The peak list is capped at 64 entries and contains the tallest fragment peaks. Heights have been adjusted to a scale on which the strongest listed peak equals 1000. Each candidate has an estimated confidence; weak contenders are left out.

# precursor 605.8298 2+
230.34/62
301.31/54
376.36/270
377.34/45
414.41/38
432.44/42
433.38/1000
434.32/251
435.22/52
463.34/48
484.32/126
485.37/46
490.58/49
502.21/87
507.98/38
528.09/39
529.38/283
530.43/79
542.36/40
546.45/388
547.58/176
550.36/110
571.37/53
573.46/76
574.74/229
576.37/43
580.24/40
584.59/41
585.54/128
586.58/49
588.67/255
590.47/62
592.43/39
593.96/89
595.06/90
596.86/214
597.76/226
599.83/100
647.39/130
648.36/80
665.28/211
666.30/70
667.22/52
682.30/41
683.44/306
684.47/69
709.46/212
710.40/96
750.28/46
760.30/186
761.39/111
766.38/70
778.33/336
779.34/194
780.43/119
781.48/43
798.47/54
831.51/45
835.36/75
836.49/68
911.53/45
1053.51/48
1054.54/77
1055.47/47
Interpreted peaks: y1+ +K(+229.16) 376.36, y2+ +G 433.38, y3+ +L 546.45, y4+ +Y 709.46, b5+ 502.21, b6+ +Y 665.28, b7+ +L 778.33, b8+ +G 835.36, y3-NH3+ 529.38, b5-H2O+ 484.32, b6-H2O+ 647.39, b7-H2O+ 760.30, p-H2O++ 596.86, y1+ isotope 377.34, y2+ isotope 434.32, b5-H2O+ isotope 485.37, y3-NH3+ isotope 530.43, y3+ isotope 547.58, b6+ isotope 666.30, y4+ isotope 710.40, b7-H2O+ isotope 761.39, b7+ isotope 779.34
Top candidate: ETAEAYLGK(+229.16) (confident)
Modified residues: a TMT 6/10/11-plex tag on K9
Formula: C51[13C]4H88N11[15N]O18
Calculated monoisotopic mass: 1209.6444 Da
Share of listed intensity explained: 58%
Bond coverage: 4 of 8
Measured neutral mass: 1209.645 Da
Order not shown by the fragments: E1-A5

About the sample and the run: Sample species: Mus musculus. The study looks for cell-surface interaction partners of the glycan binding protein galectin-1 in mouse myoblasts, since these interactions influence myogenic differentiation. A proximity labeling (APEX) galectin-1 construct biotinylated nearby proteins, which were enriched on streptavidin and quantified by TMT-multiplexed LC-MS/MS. Lysate methanol-precipitated, dissolved in urea, reduced with TCEP, alkylated with iodoacetamide, biotinylated proteins enriched on streptavidin beads, trypsin digested, TMT labeled and pooled; EASY PepMap RSLC C18 nanoLC on Orbitrap Fusion Tribrid. The peptides result from digestion with trypsin. Run on Orbitrap Fusion, fragmented with CID. The fragment scans are low resolution (about ±0.5 m/z).